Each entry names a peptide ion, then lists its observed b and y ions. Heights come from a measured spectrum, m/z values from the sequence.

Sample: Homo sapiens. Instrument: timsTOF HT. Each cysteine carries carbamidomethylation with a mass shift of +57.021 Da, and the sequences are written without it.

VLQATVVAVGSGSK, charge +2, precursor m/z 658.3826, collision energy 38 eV
213.160 100 b2
234.145 38 y2
291.166 43 y3
341.218 48 b3
378.198 16 y4
412.255 57 b4
435.220 85 y5
513.303 20 b5
534.288 58 y6
605.325 89 y7
612.372 12 b6
704.394 65 y8
711.440 16 b7
782.477 13 b8
803.462 20 y9
904.510 15 y10
975.547 16 y11
1103.605 9 y12
1216.690 10 y13

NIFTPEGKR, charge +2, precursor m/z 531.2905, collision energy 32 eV
228.134 32 b2
303.214 83 y2
360.235 56 y3
375.203 15 b3
586.331 100 y5
687.378 26 y6
834.447 66 y7

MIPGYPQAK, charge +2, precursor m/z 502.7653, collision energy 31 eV
443.261 23 y4
606.325 75 y5
663.346 60 y6
760.399 100 y7
873.483 46 y8

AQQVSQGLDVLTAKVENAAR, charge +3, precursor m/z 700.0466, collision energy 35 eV
328.162 52 b3
427.230 52 b4
431.236 59 y4
480.267 92 y9²⁺
514.262 41 b5
536.809 100 y10²⁺
560.279 35 y5
643.857 92 y12²⁺
659.347 27 y6
699.342 31 b7
700.399 59 y13²⁺
728.910 29 y14²⁺
787.442 43 y7
792.939 41 y15²⁺
836.455 91 y16²⁺
858.479 57 y8
885.989 65 y17²⁺
950.018 65 y18²⁺
959.527 99 y9
1072.611 67 y10
1286.706 72 y12
1399.790 26 y13
1456.812 54 y14

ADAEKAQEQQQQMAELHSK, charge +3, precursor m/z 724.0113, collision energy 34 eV
258.108 44 b3
371.204 60 y3
422.196 58 b8²⁺
484.288 100 y4
486.225 42 b9²⁺
515.246 29 b5
536.266 43 y9²⁺
613.330 57 y5
614.284 44 b11²⁺
678.313 60 b12²⁺
684.367 25 y6
714.342 100 b7
743.833 53 b13²⁺
815.408 74 y7
828.394 57 y14²⁺
843.384 71 b8
892.441 49 y15²⁺
900.415 50 b16²⁺
943.467 65 y8
968.945 99 b17²⁺
971.443 29 b9
992.481 90 y17²⁺
1012.461 55 b18²⁺
1071.525 29 y9
1099.501 40 b10
1199.584 28 y10

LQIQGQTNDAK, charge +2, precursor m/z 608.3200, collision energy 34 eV
242.150 53 b2
447.220 28 y4
548.267 32 y5
676.326 33 y6
733.348 26 y7
861.406 100 y8
974.490 21 y9
998.490 17 b9
1102.549 20 y10

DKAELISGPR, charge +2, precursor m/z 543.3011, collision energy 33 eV
244.129 33 b2
315.166 72 b3
416.225 30 y4
444.209 87 b4
529.309 19 y5
557.293 43 b5
642.393 25 y6
771.436 12 y7
842.473 100 y8

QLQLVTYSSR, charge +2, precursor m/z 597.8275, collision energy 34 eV
349.183 64 y3
370.208 63 b3
483.293 89 b4
512.246 78 y4
613.294 80 y5
712.362 100 y6
825.446 78 y7
953.505 96 y8

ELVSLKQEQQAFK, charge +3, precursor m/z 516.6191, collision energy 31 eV
243.134 40 b2
294.181 41 y2
365.218 18 y3
493.277 53 y4
503.769 82 y8²⁺
542.318 45 b5
560.311 47 y9²⁺
603.828 100 y10²⁺
621.336 64 y5
653.362 81 y11²⁺
670.413 26 b6
701.372 51 b12²⁺
709.904 56 y12²⁺
750.378 42 y6
878.437 60 y7
927.515 17 b8
1006.532 31 y8
1119.616 24 y9
1206.648 23 y10

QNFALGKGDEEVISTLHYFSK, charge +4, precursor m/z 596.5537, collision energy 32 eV
381.213 86 y3
544.277 31 y4
548.295 100 y9²⁺
574.298 73 b5
794.420 22 y6
895.467 26 y7
982.499 38 y8

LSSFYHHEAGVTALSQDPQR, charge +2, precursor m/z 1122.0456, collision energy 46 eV
400.230 100 y3
735.346 32 b6
872.405 26 b7
1171.607 24 y11
1242.644 33 y12
1371.686 18 y13

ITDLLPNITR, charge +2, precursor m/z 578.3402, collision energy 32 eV
330.166 72 b3
556.334 82 b5
600.346 100 y5
713.430 47 y6
826.515 48 y7
941.541 34 y8
1042.589 39 y9

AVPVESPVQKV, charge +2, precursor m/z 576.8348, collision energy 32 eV
246.181 49 y2
268.166 8 b3
374.240 34 y3
473.308 19 y4
570.361 61 y5
583.309 27 b6
657.393 85 y6
786.436 100 y7
885.504 69 y8
907.488 15 b9
982.557 83 y9